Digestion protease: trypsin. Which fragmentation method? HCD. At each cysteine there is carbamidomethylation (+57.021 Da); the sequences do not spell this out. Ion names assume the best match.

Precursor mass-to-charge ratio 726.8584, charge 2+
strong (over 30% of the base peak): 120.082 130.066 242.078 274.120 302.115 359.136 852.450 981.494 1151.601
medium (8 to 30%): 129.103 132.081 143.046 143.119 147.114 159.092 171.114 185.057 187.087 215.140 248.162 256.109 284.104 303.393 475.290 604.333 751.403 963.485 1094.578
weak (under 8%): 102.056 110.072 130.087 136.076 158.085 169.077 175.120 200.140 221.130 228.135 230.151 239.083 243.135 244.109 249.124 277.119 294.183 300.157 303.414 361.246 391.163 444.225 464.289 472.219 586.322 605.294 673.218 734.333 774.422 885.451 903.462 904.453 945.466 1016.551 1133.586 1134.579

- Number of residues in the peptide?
  Length: 12 residues.

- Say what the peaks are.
  147.114 -> y1 +K | 248.162 -> y2 +T | 361.246 -> y3 +L | 475.290 -> y4 +N | 604.333 -> y5 +E | 751.403 -> y6 +F | 852.450 -> y7 +T | 981.494 -> y8 +E | 1094.578 -> y9 +L | 1151.601 -> y10 +G | 302.115 -> b2 +DW | 359.136 -> b3 +G | 472.219 -> b4 +L | 129.103 -> y1-H2O | 130.087 -> y1-NH3 | 230.151 -> y2-H2O | 586.322 -> y5-H2O | 963.485 -> y8-H2O | 1133.586 -> y10-H2O | 1134.579 -> y10-NH3 | 284.104 -> b2-H2O | 274.120 -> a2 | 444.225 -> a4 | 143.119 -> internal-GL-CO | 171.114 -> internal-GL | 200.140 -> internal-NL-CO | 215.140 -> internal-LT | 221.130 -> internal-TF-CO | 228.135 -> internal-NL | 243.135 -> internal-LE | 244.109 -> internal-WG | 249.124 -> internal-TF | 277.119 -> internal-FE | 300.157 -> internal-GLE | 391.163 -> internal-FEN | 102.056 -> immonium E | 120.082 -> immonium F | 159.092 -> immonium W

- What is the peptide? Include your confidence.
  DWGLETFENLTK [0.99]

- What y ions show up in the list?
  y1, y2, y3, y4, y5, y6, y7, y8, y9 and y10.